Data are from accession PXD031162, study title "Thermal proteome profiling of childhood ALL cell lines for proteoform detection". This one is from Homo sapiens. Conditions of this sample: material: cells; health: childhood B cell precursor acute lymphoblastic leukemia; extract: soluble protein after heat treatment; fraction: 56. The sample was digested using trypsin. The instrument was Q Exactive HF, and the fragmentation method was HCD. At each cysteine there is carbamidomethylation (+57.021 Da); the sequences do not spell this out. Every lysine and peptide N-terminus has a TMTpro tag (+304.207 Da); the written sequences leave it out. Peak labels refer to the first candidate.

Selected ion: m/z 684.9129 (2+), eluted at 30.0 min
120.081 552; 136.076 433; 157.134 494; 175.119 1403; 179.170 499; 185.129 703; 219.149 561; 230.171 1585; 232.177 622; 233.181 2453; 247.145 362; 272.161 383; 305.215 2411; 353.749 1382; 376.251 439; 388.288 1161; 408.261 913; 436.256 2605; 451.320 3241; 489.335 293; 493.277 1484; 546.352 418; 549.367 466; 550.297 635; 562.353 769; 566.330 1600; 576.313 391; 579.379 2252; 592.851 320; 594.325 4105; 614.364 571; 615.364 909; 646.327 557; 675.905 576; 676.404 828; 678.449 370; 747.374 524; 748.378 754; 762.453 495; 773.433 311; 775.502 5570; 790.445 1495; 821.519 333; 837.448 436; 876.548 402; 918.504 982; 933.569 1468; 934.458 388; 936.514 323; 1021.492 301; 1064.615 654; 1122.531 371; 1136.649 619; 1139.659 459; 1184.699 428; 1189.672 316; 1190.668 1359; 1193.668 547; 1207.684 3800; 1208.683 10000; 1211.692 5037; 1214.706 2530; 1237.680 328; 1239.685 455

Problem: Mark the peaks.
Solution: 305.215 [tag ion] | 408.261 [a1] | 436.256 [b1] | 451.320 [y1] | 493.277 [b2] | 562.353 [y2-NH3] | 566.330 [a3] | 576.313 [b3-H2O] | 579.379 [y2] | 594.325 [b3] | 675.905 [prec-H2O^2] | 676.404 [prec-NH3^2] | 678.449 [y3] | 762.453 [a5] | 775.502 [y4] | 790.445 [b5] | 876.548 [y5] | 918.504 [b6] | 933.569 [y6]

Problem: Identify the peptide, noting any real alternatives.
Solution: MGTPVQK
Chance of being right: 0.99
Runners-up: none

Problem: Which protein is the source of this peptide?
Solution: Proliferation marker protein Ki-67 (MKI67, P46013), residues 1191 to 1197.

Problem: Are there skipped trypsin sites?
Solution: Zero.

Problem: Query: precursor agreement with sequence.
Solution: theoretical_mz=684.9119; error=+1.5 ppm.

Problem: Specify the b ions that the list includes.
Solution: b1, b2, b3, b5 and b6.